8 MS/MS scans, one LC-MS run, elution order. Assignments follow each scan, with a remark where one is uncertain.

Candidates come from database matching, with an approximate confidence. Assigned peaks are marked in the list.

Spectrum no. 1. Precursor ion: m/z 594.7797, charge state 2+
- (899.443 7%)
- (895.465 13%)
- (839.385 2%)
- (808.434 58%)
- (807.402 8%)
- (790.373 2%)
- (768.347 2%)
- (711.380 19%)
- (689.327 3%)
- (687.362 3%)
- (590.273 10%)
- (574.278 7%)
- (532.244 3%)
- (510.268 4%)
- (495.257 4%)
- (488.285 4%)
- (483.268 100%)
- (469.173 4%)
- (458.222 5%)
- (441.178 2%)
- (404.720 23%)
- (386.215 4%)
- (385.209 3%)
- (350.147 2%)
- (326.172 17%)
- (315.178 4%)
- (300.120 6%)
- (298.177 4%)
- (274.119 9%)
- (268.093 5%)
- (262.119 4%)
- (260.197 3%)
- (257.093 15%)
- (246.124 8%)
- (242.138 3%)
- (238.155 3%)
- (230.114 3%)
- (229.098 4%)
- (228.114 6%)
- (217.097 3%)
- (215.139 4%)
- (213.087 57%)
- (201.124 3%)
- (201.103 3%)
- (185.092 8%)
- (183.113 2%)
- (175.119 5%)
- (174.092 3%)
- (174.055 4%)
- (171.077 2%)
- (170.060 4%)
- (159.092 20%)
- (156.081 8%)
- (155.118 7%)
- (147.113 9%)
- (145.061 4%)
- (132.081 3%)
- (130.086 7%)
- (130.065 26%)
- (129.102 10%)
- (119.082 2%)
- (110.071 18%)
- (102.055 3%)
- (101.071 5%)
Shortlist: not identified

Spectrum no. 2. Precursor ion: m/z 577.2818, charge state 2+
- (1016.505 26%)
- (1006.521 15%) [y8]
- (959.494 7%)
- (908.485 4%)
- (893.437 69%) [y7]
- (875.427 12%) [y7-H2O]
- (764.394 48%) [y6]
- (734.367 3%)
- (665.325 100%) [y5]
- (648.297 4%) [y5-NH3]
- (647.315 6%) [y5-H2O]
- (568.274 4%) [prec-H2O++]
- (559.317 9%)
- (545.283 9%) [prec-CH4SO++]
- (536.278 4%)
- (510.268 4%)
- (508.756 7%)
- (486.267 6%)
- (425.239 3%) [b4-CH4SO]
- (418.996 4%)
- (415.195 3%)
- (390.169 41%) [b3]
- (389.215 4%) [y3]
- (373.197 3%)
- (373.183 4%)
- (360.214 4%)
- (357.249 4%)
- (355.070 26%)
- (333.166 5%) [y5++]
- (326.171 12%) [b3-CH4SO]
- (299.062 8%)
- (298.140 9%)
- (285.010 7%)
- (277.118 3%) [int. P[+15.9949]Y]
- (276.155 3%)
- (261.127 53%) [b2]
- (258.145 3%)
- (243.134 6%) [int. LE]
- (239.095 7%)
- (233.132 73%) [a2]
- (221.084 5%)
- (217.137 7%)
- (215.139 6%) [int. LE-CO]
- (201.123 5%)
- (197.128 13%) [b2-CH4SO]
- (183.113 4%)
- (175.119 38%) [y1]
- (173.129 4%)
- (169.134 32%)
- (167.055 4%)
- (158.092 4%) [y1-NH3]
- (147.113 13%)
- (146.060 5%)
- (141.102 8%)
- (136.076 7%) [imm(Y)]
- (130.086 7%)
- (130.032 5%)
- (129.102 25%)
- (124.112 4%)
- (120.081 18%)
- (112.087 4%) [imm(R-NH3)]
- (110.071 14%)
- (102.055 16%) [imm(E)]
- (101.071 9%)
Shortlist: {"M[+15.9949]LEVP[+15.9949]YVDR": 0.50}

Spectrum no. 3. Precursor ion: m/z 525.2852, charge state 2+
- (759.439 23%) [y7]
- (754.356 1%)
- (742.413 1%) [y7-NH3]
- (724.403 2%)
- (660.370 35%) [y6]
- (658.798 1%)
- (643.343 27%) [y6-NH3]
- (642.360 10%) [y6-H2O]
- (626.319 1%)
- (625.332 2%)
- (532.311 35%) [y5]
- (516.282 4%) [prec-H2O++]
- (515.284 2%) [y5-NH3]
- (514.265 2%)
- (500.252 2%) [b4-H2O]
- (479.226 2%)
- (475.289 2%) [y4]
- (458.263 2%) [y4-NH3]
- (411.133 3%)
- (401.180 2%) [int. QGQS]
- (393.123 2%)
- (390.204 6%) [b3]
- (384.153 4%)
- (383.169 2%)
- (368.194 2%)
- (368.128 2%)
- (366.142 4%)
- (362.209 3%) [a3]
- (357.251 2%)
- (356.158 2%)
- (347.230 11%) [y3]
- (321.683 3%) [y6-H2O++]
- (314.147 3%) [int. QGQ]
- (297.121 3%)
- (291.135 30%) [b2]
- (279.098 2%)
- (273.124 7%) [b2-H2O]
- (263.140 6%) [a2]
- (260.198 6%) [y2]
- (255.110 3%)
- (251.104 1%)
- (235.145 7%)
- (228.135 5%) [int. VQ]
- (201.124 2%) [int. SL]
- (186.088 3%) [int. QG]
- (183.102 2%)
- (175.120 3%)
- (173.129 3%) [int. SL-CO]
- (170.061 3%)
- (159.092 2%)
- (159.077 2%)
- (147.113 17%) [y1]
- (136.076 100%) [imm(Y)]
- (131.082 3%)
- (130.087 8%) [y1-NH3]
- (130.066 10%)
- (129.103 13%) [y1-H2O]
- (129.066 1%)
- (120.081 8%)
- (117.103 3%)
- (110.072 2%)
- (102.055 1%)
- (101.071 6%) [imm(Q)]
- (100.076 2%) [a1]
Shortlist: {"[+27.9949]-VYVQGQSLK": 0.80}

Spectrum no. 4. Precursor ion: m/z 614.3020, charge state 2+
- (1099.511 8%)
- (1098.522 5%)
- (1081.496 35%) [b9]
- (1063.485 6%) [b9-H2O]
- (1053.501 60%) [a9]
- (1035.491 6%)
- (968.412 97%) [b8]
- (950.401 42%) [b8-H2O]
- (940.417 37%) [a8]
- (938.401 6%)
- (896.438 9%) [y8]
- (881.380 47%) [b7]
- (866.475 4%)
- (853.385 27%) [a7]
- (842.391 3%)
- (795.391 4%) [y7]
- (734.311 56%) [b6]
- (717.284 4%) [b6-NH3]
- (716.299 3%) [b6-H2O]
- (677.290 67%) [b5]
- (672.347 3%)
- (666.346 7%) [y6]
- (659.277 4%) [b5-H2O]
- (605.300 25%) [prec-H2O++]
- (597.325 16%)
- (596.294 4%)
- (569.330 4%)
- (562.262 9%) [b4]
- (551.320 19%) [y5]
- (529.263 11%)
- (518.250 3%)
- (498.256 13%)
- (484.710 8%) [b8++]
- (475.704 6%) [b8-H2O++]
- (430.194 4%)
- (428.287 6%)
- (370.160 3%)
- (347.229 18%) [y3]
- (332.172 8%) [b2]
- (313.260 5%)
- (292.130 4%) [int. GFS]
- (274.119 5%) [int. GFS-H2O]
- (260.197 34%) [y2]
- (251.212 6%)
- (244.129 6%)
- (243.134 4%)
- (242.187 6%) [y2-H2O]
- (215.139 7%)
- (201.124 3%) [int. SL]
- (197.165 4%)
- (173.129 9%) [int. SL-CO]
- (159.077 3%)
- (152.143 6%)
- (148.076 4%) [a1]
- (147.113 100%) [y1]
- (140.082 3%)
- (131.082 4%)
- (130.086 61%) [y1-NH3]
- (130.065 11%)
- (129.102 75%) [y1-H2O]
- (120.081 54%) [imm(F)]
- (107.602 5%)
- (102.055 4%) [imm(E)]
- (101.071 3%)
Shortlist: {"[+27.9949]-FRTEDGFSLK": 0.85}

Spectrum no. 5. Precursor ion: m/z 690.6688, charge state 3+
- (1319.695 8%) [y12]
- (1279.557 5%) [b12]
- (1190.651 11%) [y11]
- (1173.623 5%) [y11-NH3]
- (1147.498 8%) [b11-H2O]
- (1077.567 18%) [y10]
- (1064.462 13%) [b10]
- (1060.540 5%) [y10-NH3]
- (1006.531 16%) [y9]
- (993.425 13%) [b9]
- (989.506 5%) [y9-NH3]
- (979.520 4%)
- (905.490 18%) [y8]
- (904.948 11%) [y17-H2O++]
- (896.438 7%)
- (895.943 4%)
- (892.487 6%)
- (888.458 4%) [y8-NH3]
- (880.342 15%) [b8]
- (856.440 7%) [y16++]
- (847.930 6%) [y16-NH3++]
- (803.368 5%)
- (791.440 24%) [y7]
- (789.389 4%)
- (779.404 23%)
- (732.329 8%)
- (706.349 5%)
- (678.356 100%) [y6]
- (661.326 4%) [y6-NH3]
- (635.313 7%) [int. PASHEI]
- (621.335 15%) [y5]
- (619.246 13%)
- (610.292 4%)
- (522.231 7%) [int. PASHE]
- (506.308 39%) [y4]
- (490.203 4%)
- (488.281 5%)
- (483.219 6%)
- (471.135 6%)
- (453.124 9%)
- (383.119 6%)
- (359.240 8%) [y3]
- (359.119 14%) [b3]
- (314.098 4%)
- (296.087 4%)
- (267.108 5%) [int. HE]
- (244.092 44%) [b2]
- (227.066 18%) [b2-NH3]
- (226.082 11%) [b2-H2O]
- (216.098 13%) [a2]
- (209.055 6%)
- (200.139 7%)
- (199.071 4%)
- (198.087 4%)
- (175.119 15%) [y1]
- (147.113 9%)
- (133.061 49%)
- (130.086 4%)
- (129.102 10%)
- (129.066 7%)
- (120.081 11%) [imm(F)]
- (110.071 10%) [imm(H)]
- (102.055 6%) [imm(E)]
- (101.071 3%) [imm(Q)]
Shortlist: {"DQS[+27.9949]PASHEIATNLGDFALR": 0.45, "DQS[+27.9949]PASHEIATNLGDFAIR": 0.45}

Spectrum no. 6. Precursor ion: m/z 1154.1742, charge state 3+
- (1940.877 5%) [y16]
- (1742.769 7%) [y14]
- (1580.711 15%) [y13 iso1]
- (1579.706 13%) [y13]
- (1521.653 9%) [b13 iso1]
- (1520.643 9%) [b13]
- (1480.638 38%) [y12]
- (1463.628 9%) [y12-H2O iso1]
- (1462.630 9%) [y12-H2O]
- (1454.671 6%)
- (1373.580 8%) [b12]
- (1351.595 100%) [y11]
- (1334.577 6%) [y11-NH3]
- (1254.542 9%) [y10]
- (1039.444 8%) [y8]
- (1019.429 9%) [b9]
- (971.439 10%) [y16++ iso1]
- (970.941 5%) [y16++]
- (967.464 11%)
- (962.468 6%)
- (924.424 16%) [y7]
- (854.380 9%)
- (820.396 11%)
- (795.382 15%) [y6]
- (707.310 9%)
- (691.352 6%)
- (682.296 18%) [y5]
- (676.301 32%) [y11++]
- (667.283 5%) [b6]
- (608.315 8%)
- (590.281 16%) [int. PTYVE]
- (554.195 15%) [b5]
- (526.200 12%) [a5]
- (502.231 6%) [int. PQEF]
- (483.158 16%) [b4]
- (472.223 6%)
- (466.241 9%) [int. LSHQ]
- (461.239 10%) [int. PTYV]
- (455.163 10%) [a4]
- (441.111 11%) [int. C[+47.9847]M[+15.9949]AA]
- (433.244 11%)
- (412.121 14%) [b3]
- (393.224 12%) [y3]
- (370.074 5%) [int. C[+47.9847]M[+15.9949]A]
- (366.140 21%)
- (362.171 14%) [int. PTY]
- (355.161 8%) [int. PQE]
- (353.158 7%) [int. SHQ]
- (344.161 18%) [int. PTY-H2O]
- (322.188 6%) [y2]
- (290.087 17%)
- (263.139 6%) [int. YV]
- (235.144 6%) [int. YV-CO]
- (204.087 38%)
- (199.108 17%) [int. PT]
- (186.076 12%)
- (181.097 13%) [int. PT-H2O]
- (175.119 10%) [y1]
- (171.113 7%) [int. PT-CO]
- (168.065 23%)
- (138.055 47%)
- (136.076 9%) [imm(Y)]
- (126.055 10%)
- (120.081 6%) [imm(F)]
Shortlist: {"LC[+47.9847]M[+15.9949]AALSHQPQEFPTYVEPTNDEIC[+57.0215]EAFR": 0.90}

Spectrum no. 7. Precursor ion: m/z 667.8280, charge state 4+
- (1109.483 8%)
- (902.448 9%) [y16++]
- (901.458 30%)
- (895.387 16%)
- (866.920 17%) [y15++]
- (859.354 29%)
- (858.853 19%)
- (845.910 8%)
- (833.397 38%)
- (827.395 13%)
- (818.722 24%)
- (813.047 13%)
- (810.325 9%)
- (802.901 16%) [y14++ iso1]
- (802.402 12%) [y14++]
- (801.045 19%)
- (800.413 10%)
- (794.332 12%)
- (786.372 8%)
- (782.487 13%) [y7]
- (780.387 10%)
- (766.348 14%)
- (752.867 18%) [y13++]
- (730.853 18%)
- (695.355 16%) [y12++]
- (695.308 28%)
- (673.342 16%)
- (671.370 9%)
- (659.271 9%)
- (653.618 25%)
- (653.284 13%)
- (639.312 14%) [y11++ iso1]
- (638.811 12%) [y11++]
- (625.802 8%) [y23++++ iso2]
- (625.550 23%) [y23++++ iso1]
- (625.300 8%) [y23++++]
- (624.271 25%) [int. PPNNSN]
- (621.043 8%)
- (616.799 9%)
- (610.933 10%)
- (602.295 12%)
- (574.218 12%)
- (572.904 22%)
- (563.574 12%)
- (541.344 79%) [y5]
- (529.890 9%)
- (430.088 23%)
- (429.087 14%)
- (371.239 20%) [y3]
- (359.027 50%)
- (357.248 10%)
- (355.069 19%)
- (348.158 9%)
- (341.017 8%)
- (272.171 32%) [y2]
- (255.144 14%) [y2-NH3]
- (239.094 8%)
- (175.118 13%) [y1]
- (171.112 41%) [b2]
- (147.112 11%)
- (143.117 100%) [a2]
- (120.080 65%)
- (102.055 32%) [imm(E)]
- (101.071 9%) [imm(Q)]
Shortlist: {"AVPPNNSNAAEVDLPTEELQGLVPR + a calcium ion in place of two protons (+37.947 Da) (site open)": 0.90}

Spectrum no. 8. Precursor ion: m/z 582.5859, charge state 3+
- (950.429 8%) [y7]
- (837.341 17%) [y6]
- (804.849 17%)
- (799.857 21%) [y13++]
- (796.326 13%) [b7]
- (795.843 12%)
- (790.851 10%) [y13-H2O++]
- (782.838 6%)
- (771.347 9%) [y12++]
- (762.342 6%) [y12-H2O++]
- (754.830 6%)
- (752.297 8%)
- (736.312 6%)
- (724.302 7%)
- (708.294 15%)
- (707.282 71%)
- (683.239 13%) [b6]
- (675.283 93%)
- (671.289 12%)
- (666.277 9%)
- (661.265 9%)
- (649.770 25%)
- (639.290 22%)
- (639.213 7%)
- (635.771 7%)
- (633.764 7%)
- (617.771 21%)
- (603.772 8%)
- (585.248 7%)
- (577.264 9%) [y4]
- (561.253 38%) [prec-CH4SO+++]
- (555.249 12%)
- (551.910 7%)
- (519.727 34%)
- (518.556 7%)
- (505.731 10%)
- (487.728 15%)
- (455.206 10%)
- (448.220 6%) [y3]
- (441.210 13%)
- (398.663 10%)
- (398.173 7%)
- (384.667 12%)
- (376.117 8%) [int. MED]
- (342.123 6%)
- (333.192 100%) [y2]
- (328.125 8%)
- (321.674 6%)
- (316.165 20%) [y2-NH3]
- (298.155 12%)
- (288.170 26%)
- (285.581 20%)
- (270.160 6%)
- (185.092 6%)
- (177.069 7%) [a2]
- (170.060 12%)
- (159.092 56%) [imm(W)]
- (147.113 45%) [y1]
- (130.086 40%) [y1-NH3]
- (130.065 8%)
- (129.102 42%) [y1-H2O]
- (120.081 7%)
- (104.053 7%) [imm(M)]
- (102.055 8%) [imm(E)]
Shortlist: {"M[+15.9949]GPTELLIEMEDWK plus a calcium ion in place of two protons (+37.947 Da), site not determined": 0.90}

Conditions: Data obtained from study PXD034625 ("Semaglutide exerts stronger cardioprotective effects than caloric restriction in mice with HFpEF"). Biological source: Mus musculus. Proteins from plasma digested with trypsin, peptides fractionated offline (Dionex Ultimate 3000), separated by Easy-nLC 1200 and measured on Orbitrap Exploris 480 or Q Exactive HF; DDA library runs, DIA for samples. Sample conditions: material: blood plasma. Enzyme: trypsin. Fragmentation mode: HCD.